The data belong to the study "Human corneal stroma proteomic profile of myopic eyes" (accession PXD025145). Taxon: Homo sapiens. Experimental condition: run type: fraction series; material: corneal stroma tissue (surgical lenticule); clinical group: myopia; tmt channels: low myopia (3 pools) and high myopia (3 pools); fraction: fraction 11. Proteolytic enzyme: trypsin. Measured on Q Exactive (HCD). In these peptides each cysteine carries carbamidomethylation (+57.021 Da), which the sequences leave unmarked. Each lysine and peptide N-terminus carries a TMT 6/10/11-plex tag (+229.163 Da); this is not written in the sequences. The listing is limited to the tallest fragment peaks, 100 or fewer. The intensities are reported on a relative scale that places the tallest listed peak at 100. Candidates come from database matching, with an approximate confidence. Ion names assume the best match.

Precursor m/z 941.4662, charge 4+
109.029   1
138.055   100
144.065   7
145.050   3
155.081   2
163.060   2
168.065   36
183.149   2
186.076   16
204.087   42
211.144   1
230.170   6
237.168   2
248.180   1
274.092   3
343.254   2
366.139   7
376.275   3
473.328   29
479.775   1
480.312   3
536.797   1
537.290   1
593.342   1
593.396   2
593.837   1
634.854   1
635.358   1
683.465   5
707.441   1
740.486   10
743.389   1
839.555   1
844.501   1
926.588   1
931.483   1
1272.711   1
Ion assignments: -
Proposed sequence: no confident match